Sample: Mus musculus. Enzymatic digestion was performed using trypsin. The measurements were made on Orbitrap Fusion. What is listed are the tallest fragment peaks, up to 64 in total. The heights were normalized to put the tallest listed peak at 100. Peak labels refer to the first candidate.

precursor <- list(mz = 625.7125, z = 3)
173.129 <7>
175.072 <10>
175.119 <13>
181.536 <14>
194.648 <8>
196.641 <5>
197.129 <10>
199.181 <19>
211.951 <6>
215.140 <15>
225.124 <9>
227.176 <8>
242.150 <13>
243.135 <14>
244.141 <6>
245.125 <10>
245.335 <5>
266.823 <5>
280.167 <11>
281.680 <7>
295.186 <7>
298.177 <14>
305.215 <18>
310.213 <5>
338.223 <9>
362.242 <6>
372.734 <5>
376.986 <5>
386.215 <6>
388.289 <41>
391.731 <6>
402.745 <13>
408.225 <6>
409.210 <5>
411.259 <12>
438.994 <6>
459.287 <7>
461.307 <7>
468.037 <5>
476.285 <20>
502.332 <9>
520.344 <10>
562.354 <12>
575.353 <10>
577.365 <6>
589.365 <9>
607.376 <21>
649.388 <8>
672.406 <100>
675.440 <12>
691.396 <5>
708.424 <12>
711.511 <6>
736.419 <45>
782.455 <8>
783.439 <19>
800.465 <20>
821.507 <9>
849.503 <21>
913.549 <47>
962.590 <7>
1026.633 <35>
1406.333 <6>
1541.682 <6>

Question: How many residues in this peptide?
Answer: Its length is 14 residues.

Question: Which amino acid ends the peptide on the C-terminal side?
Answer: Arginine, symbol R.

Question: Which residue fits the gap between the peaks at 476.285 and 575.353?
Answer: The residue mass of valine (V) is 99.068, which matches the gap of 99.068.

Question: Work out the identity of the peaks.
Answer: 175.072 -> b2; 175.119 -> y1; 197.129 -> int. PV; 199.181 -> int. LL-28; 215.140 -> int. TI; 225.124 -> int. EL-18; 227.176 -> int. LL; 242.150 -> int. LQ; 243.135 -> int. EL; 244.141 -> y2-18; 245.125 -> y2-17; 280.167 -> int. PVT-18; 295.186 -> b3-18^2; 298.177 -> int. PVT; 305.215 -> whole tag; 391.731 -> y7-18^2; 411.259 -> int. PVTI; 476.285 -> y4; 502.332 -> int. SK[+304.2071]-18; 520.344 -> int. SK[+304.2071]; 562.354 -> int. K[+304.2071]E; 575.353 -> y5; 589.365 -> b3-18; 607.376 -> b3; 649.388 -> int. SK[+304.2071]E; 672.406 -> y6; 675.440 -> int. K[+304.2071]EL; 708.424 -> a4; 736.419 -> b4; 782.455 -> y7-18; 783.439 -> y7-17; 800.465 -> y7; 821.507 -> a5; 849.503 -> b5; 913.549 -> y8; 962.590 -> b6; 1026.633 -> y9

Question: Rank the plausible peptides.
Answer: SSK[+304.2071]ELLLQPVTISR
Confidence: very strong, 99%